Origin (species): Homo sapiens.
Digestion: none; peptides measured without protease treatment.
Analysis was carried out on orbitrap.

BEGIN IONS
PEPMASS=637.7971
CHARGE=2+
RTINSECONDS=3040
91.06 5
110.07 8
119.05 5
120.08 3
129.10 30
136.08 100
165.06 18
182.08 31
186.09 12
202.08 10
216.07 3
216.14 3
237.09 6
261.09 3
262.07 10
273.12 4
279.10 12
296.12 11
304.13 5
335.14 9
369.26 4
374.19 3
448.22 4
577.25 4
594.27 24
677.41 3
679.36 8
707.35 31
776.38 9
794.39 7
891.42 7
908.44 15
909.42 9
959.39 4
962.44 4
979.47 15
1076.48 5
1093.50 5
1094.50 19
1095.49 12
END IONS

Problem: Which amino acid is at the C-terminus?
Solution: Y, that is, tyrosine.

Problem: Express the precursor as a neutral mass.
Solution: It comes to 1273.580 Da, via (m/z − 1.00728) × 2.

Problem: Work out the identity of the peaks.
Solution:
  136.08 imm Y
  707.35 b6
  182.08 y1
  594.27 b5
  979.47 b9
  908.44 b8
  186.09 int NA
  279.10 y2-NH3
  296.12 y2
  202.08 int SN
  335.14 int NGY
  776.38 b7-H2O
  679.36 a6
  794.39 b7
  1093.50 b10
  1076.48 b10-NH3
  273.12 int SNA
  577.25 b5-NH3
  448.22 int NGYI
  962.44 b9-NH3
  374.19 b3

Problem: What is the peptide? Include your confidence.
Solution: KMNGYISNANY, 99%